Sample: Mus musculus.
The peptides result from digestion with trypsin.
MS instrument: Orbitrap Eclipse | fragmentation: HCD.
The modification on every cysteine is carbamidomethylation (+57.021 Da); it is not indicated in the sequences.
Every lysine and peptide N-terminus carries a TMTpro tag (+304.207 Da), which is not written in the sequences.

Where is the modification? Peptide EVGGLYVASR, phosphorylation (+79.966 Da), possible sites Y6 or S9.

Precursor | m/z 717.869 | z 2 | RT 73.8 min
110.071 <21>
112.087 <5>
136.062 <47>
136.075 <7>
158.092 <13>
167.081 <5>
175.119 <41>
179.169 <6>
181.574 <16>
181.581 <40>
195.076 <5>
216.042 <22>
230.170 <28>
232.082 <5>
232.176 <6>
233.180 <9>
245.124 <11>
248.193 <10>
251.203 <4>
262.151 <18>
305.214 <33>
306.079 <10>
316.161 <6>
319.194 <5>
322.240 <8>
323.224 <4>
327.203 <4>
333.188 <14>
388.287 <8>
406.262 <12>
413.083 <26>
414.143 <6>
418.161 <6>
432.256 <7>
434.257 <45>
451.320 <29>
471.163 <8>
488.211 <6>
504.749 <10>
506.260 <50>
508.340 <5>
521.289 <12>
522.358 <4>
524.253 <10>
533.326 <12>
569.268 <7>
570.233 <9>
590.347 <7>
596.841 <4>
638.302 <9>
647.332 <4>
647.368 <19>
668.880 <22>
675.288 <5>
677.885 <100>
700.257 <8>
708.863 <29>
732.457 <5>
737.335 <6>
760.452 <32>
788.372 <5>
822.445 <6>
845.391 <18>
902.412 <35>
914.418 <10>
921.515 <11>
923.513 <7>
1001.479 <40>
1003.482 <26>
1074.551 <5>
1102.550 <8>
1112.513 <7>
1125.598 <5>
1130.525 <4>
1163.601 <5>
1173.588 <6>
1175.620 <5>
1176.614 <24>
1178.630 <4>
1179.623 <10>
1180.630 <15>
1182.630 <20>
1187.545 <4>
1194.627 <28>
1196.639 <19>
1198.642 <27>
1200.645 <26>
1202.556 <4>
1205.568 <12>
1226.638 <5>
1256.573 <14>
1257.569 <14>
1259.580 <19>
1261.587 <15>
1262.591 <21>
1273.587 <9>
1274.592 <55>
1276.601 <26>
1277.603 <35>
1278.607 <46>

The site of modification is Y6; the peptide is EVGGLY[Phospho]VASR. y2 at 262.151, y3 at 333.188 and b6 at 1003.482 can be explained by Y6 but not by S9.

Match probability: 0.99
Fragment assignments: 175.12 -> y1, 262.15 -> y2, 333.19 -> y3, 432.26 -> y4, 675.29 -> y5, 788.37 -> y6, 845.39 -> y7, 902.41 -> y8, 1001.48 -> y9, 434.26 -> b1, 533.33 -> b2, 590.35 -> b3, 647.37 -> b4, 760.45 -> b5, 1003.48 -> b6, 1102.55 -> b7, 1173.59 -> b8, 158.09 -> y1-17, 245.12 -> y2-17, 316.16 -> y3-17, 406.26 -> a1, 732.46 -> a5, 1074.55 -> a7, 668.88 -> precursor-98(2+), 708.86 -> precursor-18(2+), 327.20 -> internal-VGGL, 414.14 -> internal-GLY[Phospho], 471.16 -> internal-GGLY[Phospho], 112.09 -> imm R-17, 136.08 -> imm Y, 216.04 -> imm Y(ph), 305.21 -> whole tag